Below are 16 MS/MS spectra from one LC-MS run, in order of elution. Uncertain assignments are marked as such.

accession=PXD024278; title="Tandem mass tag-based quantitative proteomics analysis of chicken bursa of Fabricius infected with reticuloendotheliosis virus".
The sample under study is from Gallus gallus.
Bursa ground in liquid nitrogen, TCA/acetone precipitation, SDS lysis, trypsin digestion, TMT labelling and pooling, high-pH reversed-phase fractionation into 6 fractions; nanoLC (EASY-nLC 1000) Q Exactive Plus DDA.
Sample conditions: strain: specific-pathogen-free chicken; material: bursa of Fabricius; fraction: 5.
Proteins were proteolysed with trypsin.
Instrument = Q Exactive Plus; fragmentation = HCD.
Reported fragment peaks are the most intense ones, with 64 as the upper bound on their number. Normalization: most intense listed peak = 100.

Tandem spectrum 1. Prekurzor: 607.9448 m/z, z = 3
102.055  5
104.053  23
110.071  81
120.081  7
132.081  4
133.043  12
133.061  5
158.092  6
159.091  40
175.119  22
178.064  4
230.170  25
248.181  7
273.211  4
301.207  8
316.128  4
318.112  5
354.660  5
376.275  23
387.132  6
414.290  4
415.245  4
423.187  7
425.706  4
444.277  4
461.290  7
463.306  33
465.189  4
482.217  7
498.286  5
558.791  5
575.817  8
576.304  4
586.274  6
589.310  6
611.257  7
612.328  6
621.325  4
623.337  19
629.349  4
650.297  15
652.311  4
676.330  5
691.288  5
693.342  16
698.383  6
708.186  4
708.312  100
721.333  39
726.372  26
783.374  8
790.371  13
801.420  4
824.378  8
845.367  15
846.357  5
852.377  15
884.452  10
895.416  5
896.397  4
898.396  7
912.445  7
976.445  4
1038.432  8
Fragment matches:
175.12,y1
482.22,y3
611.26,y4
708.31,y5
354.66,y5++
845.37,y6
423.19,y6++
301.21,b1
676.33,b4
790.37,b5
976.45,b6
158.09,y1-NH3
465.19,y3-NH3
691.29,y5-NH3
498.29,b3-CH4SO
612.33,b4-CH4SO
726.37,b5-CH4SO
912.45,b6-CH4SO
273.21,a1
586.27,parent-CH4SO+++
387.13,int(PEC[+57.0215])
102.06,immonium E
104.05,immonium M
110.07,immonium H
120.08,immonium F
133.04,immonium C(cam)
159.09,immonium W
230.17,whole tag
Peptide: [+229.1629]-AM[+15.9949]NNNWHPEC[+57.0215]FR isolated at M+1, confident, 99%
Source protein: LIM domain-containing protein (LIMS2, A0A8V0ZQ85) | Organism: Gallus gallus | Measured neutral mass: 1820.813 Da (M+1 peak)

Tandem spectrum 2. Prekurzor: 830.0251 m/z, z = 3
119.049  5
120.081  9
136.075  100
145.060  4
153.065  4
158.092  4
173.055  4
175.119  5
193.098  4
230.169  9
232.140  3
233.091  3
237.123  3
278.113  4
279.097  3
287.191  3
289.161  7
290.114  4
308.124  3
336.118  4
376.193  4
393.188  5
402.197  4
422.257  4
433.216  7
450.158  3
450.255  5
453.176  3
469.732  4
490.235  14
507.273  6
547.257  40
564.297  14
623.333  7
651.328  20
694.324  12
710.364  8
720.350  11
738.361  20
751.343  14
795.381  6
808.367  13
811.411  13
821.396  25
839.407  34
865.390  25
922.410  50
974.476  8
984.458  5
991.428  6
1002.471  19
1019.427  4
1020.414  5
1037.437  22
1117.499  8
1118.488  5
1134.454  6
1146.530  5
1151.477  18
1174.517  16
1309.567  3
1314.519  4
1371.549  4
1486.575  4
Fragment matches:
175.12,y1
232.14,y2
289.16,y3
376.19,y4
433.22,y5
490.24,y6
547.26,y7
694.32,y8
751.34,y9
808.37,y10
865.39,y11
922.41,y12
1037.44,y13
1151.48,y14
287.19,b1
450.26,b2
507.27,b3
564.30,b4
651.33,b5
738.36,b6
839.41,b7
1002.47,b8
1117.50,b9
1174.52,b10
158.09,y1-NH3
1019.43,y13-H2O
1020.41,y13-NH3
1134.45,y14-NH3
720.35,b6-H2O
821.40,b7-H2O
984.46,b8-H2O
422.26,a2
623.33,a5
710.36,a6
811.41,a7
974.48,a8
1146.53,a10
145.06,int(GS)
173.06,int(DG)
278.11,int(YN)
279.10,int(YD)
336.12,int(YDG)
450.16,int(DGYN)
120.08,immonium F
136.08,immonium Y
230.17,whole tag
Peptide: [+229.1629]-GYGGSSTYDGYNN[+0.9840]GGGGFGGGSGGR, fairly confident, 90%
Measured neutral mass: 2487.053 Da

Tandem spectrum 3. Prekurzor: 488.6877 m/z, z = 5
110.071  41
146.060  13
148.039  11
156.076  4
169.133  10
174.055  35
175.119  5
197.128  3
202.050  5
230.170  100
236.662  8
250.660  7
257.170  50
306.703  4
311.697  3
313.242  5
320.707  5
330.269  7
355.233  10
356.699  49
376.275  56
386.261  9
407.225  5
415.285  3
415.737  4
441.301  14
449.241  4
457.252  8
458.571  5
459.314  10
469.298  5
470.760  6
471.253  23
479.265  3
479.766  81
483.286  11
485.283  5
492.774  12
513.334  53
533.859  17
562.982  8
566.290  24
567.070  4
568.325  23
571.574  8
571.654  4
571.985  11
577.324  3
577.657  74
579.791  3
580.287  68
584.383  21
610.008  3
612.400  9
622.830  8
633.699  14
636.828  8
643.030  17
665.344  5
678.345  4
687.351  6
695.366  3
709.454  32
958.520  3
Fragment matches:
376.28,y1
513.33,y2
257.17,y2++
612.40,y3
306.70,y3++
709.45,y4
355.23,y4++
533.86,y5++
584.38,y6++
250.66,b2++
356.70,b4++
407.23,b5++
471.25,b6++
580.29,b7++
636.83,b8++
687.35,b9++
577.66,b10+++
610.01,b11+++
643.03,b12+++
483.29,b2-NH3
695.37,b4-NH3
678.35,b9-H2O++
485.28,parent-NH3^5
169.13,int(PV-CO)
197.13,int(PV)
441.30,int(TK[+229.1629]-H2O)
459.31,int(TK[+229.1629])
110.07,immonium H
230.17,whole tag
Peptide: [+229.1629]-RNPDTQW[+31.9898]ITK[+229.1629]PVHK[+229.1629], fairly confident, 90%
Source protein: Large ribosomal subunit protein eL15 (RPL15, P51417) | Organism: Gallus gallus | Measured neutral mass: 2438.402 Da

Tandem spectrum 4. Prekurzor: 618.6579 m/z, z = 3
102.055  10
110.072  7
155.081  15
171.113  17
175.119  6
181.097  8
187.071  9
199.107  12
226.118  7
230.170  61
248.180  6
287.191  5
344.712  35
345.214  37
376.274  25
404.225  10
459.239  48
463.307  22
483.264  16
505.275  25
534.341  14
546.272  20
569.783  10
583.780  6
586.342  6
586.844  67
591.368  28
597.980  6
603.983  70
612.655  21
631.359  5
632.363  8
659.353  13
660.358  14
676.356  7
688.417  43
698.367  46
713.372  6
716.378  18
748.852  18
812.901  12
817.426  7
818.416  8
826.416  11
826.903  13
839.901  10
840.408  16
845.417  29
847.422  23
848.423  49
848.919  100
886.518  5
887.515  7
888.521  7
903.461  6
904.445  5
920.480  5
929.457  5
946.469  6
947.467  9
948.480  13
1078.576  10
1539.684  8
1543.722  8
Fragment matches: no ion series assigned
Peptide: unassigned
Measured neutral mass: 1852.952 Da

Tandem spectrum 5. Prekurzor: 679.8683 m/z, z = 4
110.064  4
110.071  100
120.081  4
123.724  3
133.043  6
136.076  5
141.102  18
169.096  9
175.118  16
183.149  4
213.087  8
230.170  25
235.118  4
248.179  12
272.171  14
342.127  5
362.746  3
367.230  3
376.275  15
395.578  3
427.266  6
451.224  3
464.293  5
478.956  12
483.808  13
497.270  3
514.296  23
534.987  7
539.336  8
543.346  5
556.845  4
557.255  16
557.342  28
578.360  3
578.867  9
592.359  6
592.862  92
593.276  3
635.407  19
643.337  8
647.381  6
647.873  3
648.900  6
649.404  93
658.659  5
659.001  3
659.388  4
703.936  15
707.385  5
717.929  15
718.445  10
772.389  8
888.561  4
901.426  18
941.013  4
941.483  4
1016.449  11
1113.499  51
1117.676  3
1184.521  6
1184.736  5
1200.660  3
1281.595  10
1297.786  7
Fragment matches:
175.12,y1
514.30,y4
643.34,y5
772.39,y6
901.43,y7
1016.45,y8
1113.50,y9
557.26,y9++
1281.60,y11
367.23,b1
362.75,b2++
427.27,b3++
483.81,b4++
557.34,b5++
592.86,b6++
395.58,b6+++
1297.79,b7
649.40,b7++
717.93,b8++
478.96,b8+++
534.99,b10+++
497.27,y4-NH3
141.10,int(PA-CO)
169.10,int(PA)
213.09,int(PD)
235.12,int(HP)
342.13,int(PDE)
110.07,immonium H
120.08,immonium F
230.17,whole tag
Peptide: [+229.1629]-HK[+229.1629]ELFALHPAPDEEEPIER isolated at M+1, confident, 99%
Source protein: Dedicator of cytokinesis 7 (DOCK7, A0A8V0ZYC9) | Organism: Gallus gallus | Measured neutral mass: 2715.444 Da (M+1 peak)

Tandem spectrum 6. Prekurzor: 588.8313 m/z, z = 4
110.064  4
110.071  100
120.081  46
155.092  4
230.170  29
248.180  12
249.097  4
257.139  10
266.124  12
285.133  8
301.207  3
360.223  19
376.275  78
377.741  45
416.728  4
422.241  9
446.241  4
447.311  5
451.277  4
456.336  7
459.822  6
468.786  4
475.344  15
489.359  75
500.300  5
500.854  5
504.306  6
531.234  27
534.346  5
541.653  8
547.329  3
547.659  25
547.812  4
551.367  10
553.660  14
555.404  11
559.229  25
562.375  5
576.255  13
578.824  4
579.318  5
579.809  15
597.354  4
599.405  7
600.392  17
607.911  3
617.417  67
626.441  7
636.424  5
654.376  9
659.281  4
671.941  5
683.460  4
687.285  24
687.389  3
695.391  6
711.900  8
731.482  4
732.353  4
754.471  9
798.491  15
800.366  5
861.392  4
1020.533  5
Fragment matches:
376.28,y1
489.36,y2
500.85,y5++
551.37,y6++
607.91,y7++
636.42,y8++
671.94,y9++
732.35,b4
861.39,b5
599.41,y7-NH3++
230.17,whole tag
Peptide: [+229.1629]-QMQDEM[+15.9949]AGITGK[+229.1629]PLK[+229.1629] isolated at M+2, confident, 98%
Source protein: DNA topoisomerase 2-alpha (TOP2A, O42130) | Organism: Gallus gallus | Measured neutral mass: 2351.296 Da (M+2 peak)

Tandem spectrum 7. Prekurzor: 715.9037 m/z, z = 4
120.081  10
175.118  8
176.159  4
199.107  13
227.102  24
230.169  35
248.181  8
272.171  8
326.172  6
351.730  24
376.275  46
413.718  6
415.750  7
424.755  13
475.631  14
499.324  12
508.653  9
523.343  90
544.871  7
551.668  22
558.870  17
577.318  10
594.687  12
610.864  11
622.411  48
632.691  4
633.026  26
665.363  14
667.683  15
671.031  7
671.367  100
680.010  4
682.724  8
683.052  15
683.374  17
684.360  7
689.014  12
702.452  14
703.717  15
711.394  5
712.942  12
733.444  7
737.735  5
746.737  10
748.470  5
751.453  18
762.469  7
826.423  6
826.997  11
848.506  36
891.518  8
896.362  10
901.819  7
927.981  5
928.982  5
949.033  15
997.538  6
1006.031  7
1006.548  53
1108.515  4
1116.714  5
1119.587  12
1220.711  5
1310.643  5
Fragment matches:
376.28,y1
523.34,y2
622.41,y3
751.45,y4
848.51,y5
424.76,y5++
702.45,b2
351.73,b2++
558.87,b4++
712.94,b7++
475.63,b7+++
762.47,b8++
508.65,b8+++
827.00,b9++
551.67,b9+++
891.52,b10++
594.69,b10+++
949.03,b11++
633.03,b11+++
1006.55,b12++
671.37,b12+++
703.72,b13+++
1119.59,b14++
746.74,b14+++
733.44,y4-H2O
415.75,y5-H2O++
997.54,b12-H2O++
711.39,parent-NH3++++
199.11,int(PE-CO)
227.10,int(PE)
326.17,int(PEV)
120.08,immonium F
230.17,whole tag
Peptide: [+229.1629]-K[+229.1629]DGK[+229.1629]PPNVEEDDPEVFK[+229.1629] isolated at M+1, confident, 99%
Source protein: DnaJ homolog subfamily C member 8 (DNAJC8, F1ND15) | Organism: Gallus gallus | Measured neutral mass: 2859.586 Da (M+1 peak)

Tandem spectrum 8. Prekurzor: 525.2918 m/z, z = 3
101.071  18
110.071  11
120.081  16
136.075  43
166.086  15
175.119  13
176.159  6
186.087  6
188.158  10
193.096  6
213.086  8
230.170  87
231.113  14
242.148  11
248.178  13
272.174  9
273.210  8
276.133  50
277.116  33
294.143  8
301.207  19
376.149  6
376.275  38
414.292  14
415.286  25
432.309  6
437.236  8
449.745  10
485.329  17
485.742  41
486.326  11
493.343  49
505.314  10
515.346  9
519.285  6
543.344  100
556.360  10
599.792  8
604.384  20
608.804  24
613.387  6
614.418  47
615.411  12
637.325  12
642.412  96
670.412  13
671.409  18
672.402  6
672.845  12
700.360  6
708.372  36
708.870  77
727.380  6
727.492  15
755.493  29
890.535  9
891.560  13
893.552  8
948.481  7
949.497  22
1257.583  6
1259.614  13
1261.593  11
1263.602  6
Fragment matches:
376.28,y1
505.31,y2
604.38,y3
637.33,y10++
301.21,b1
414.29,b2
485.33,b3
556.36,b4
613.39,b5
670.41,b6
273.21,a1
642.41,a6
519.29,parent-H2O+++
136.08,immonium Y
230.17,whole tag
Peptide: [+229.1629]-ALAAGGYDVEK[+229.1629] with a sodium ion in place of a proton (+21.982 Da) (unlocalised), fairly confident, 90%
Measured neutral mass: 1572.854 Da

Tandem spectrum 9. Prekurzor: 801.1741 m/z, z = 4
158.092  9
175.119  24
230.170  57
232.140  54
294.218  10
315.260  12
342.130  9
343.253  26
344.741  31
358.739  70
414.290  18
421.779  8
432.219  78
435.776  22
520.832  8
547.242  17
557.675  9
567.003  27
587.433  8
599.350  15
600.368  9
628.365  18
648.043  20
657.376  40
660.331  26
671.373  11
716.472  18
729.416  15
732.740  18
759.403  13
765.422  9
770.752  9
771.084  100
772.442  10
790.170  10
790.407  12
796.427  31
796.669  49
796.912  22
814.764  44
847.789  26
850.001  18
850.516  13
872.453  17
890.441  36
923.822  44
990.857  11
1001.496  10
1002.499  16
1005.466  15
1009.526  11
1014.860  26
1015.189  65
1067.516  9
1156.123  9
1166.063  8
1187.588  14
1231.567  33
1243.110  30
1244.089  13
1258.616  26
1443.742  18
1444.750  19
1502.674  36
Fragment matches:
175.12,y1
232.14,y2
432.22,y4
547.24,y5
660.33,y6
759.40,y7
890.44,y8
1005.47,y9
1231.57,y11
1502.67,y14
1002.50,y17++
1166.06,y20++
1243.11,y22++
587.43,b1
294.22,b1++
716.47,b2
358.74,b2++
435.78,b4++
599.35,b7++
671.37,b9++
850.00,b10++
567.00,b10+++
628.37,b12+++
657.38,b13+++
732.74,b15+++
1156.12,b16++
771.08,b16+++
814.76,b17+++
847.79,b18+++
923.82,b20+++
1009.53,b23+++
158.09,y1-NH3
796.43,parent-H2O++++
796.67,parent-NH3++++
342.13,int(PED)
230.17,whole tag
Peptide: [+229.1629]-K[+229.1629]EPGPTEGSK[+229.1629]PSSPEDMVLDAEGR isolated at M+1, confident, 99%
Source protein: Microtubule associated protein 1S (MAP1S, A0A8V1AF10) | Organism: Gallus gallus | Measured neutral mass: 3200.667 Da (M+1 peak)

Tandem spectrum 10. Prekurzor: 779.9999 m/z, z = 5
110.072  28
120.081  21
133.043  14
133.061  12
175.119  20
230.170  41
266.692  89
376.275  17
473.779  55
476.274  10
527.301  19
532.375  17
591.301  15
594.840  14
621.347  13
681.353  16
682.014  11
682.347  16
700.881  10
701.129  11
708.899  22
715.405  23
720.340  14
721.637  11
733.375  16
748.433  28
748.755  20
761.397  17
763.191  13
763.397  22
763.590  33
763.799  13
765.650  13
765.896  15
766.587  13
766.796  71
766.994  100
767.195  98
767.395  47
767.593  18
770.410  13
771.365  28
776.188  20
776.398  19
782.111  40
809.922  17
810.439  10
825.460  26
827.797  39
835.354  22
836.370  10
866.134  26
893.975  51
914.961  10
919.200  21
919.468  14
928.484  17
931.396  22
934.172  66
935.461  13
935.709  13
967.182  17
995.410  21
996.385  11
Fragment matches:
175.12,y1
532.38,y2
266.69,y2++
473.78,y6++
594.84,y8++
708.90,y10++
809.92,y12++
893.98,y14++
715.41,y15+++
748.43,y16+++
782.11,y17+++
827.80,y18+++
866.13,y19+++
934.17,y21+++
967.18,y22+++
476.27,b2
591.30,b3
720.34,b4
527.30,b3-CH4SO
110.07,immonium H
120.08,immonium F
133.04,immonium C(cam)
230.17,whole tag
Peptide: [+229.1629]-M[+15.9949]VDENC[+57.0215]VGFDHTVK[+229.1629]PASDVELETPTDK[+229.1629]R isolated at M+3, leaning, 80% / [+229.1629]-M[+15.9949]VDEN[+0.9840]C[+57.0215]VGFDHTVK[+229.1629]PASDVELETPTDK[+229.1629]R isolated at M+2, doubtful, 20%
Source protein: Multifunctional protein CAD (CAD, A0A8V0Y085) | Organism: Gallus gallus | Measured neutral mass: 3894.963 Da (M+3 peak)

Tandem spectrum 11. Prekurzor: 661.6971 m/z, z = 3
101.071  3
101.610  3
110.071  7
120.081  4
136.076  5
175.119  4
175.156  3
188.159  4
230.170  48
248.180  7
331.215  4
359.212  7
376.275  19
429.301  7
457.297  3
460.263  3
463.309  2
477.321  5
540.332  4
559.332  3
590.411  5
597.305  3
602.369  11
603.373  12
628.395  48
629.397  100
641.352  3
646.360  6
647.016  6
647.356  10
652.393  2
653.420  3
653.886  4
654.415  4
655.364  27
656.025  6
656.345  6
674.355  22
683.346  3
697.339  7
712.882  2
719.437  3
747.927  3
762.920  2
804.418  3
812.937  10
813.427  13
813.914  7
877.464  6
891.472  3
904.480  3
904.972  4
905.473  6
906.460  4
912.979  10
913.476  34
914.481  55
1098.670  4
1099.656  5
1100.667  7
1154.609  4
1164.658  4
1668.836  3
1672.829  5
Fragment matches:
376.28,y1
477.32,y2
590.41,y3
655.36,y9++
712.88,y10++
812.94,y12++
359.21,b1
460.26,b2
559.33,b3
674.36,b4
1164.66,y8-NH3
646.36,y9-H2O++
804.42,y12-NH3++
656.35,b4-H2O
331.22,a1
656.03,parent-NH3+++
101.07,immonium Q
230.17,whole tag
Peptide: [+229.1629]-ETVDQLQQAEITK[+229.1629] with a sodium ion in place of a proton (+21.982 Da) (unlocalised), fairly confident, 90%
Measured neutral mass: 1982.069 Da

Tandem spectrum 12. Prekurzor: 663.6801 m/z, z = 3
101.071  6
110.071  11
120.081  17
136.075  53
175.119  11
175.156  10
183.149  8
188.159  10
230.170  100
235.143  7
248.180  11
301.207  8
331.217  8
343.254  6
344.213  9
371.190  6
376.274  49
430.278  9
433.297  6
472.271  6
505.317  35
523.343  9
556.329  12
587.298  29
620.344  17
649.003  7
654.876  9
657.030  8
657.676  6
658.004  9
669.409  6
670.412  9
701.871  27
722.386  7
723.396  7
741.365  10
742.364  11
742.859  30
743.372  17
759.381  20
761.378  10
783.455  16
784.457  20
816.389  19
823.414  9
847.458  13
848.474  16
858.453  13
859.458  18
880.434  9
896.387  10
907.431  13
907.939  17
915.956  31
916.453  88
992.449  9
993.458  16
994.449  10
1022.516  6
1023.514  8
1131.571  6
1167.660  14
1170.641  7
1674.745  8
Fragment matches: no ion series assigned
Peptide: none found
Measured neutral mass: 1988.018 Da

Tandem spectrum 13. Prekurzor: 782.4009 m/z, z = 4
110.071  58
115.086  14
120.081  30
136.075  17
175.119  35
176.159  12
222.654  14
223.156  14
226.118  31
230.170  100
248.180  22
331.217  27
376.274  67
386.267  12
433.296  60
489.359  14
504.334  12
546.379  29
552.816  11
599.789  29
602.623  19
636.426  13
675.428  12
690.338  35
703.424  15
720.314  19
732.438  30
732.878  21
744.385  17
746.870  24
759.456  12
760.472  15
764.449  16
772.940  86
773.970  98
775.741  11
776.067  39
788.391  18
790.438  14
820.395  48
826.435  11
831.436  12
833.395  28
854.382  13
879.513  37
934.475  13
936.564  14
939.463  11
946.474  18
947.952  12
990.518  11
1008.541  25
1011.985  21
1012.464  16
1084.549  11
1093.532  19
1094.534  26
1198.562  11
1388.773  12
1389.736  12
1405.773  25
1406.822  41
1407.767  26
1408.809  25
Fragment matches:
376.27,y1
433.30,y2
546.38,y3
675.43,y4
732.44,y5
879.51,y6
552.82,y8++
934.48,b6
690.34,b11++
746.87,b12++
820.40,b13++
947.95,b16++
1011.99,b17++
110.07,immonium H
120.08,immonium F
230.17,whole tag
Peptide: [+229.1629]-SNQLFN[+0.9840]GHGGHLM[+15.9949]PSAQPQFGELGK[+229.1629], leaning, 75% / [+229.1629]-SN[+0.9840]QLFNGHGGHLM[+15.9949]PSAQPQFGELGK[+229.1629], doubtful, 10%
Measured neutral mass: 3125.574 Da

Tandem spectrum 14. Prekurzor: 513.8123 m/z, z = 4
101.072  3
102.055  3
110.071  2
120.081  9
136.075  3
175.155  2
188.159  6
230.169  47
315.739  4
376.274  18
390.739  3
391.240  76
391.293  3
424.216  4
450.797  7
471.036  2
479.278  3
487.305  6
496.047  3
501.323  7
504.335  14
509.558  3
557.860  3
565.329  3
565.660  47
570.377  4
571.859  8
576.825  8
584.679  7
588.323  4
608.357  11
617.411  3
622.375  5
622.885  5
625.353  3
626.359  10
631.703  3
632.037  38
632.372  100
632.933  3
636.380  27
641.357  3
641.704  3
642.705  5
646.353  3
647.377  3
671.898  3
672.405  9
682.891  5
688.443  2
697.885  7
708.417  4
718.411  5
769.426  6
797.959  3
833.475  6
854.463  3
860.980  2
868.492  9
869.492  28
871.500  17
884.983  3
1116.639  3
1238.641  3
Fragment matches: no ion series assigned
Peptide: no reliable match
Measured neutral mass: 2051.220 Da

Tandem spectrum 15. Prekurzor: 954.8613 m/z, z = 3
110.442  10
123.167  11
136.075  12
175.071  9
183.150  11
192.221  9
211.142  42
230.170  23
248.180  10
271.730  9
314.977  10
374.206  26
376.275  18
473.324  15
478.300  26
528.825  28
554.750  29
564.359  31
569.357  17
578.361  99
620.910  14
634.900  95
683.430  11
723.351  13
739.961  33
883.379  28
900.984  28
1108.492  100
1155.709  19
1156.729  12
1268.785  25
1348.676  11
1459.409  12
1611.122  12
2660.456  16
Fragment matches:
376.28,y1
1108.49,y7
554.75,y7++
478.30,b5++
528.83,b6++
1155.71,b7
578.36,b7++
1268.79,b8
634.90,b8++
683.43,b9++
569.36,b7-H2O++
183.15,int(IP-CO)
211.14,int(IP)
374.21,int(PLY)
136.08,immonium Y
230.17,whole tag
Peptide: [+229.1629]-VK[+229.1629]PGDTVIPLYIPQ[+0.9840]C[+57.0215]GEC[+57.0215]K[+229.1629], leaning, 80%
Measured neutral mass: 2861.562 Da

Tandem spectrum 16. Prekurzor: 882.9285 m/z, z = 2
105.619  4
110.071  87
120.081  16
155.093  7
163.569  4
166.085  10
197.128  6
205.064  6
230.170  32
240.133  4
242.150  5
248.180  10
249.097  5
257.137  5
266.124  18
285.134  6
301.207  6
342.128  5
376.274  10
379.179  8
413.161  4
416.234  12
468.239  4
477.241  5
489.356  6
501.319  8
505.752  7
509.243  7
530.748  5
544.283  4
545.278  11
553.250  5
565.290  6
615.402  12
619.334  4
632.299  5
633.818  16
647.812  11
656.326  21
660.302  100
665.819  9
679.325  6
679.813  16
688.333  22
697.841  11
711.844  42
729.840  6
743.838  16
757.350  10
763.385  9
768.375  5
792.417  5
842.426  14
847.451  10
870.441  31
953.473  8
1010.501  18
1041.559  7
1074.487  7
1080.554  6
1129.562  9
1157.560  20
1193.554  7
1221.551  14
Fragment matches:
166.09,y1
544.28,y4
301.21,b1
416.23,b2
545.28,b3
660.30,b4
757.35,b5
870.44,b6
1074.49,b8
1221.55,b9
679.81,b10++
743.84,b11++
953.47,b7-CH4SO
1010.50,b8-CH4SO
1157.56,b9-CH4SO
205.06,int(M[+15.9949]G)
242.15,int(QI)
257.14,int(FH-CO)
266.12,int(HQ)
285.13,int(FH)
342.13,int(EDP)
110.07,immonium H
120.08,immonium F
230.17,whole tag
Peptide: [+229.1629]-ADEDPIM[+15.9949]GFHQIF, confident, 99%
Measured neutral mass: 1763.842 Da